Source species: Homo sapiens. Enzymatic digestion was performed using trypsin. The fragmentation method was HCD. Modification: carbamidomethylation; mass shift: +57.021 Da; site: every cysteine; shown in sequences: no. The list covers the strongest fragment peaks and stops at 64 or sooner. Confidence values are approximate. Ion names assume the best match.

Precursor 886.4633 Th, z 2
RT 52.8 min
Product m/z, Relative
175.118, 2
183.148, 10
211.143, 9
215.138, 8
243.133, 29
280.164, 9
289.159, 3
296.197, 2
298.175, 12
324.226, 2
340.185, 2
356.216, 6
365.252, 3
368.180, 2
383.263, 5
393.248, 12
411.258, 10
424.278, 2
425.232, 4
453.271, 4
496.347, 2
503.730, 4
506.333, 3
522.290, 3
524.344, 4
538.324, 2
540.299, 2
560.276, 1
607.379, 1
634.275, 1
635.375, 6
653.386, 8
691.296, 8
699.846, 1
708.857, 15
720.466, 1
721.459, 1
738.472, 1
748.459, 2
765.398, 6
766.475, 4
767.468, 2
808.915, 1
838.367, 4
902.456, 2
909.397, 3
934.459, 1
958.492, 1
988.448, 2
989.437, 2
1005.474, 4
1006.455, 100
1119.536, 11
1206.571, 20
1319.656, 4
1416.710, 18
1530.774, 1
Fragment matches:
* 175.12 = y1
* 183.15 = int(LP-CO)
* 211.14 = int(LP)
* 215.14 = a2
* 243.13 = b2
* 280.16 = int(PLS-H2O)
* 289.16 = y2
* 298.18 = int(PLS)
* 324.23 = int(LPL)
* 340.19 = int(ELP)
* 356.22 = b3
* 411.26 = int(LPLS)
* 453.27 = b4
* 503.73 = y9^2+
* 560.28 = y10^2+
* 634.28 = y5
* 635.38 = b6-H2O
* 653.39 = b6
* 691.30 = y6
* 699.85 = y13-H2O^2+
* 708.86 = y13^2+
* 738.47 = a7
* 748.46 = b7-H2O
* 765.40 = y14^2+
* 766.48 = b7
* 838.37 = y7
* 909.40 = y8
* 988.45 = y9-H2O
* 989.44 = y9-NH3
* 1006.46 = y9
* 1119.54 = y10
* 1206.57 = y11
* 1319.66 = y12
* 1416.71 = y13
First choice: IELPLSLPAFGSEQ[Deamidated]NR (90%); else IELPLSLPAFGSEQN[Deamidated]R (10%)
The peaks do not settle the modification site.
PTMs: deamidation on Q14
Chemical formula: C79H126N20O26
Calculated monoisotopic mass: 1770.9152 Da
Precursor mass error: -1.8 ppm
Bond coverage: 12 of 15
From protein: ATP-dependent RNA helicase homolog DQX1 (DQX1, Q8TE96)
Observed mass: 1770.912 Da
Stretches of unproven order: I1-E2, S12-Q14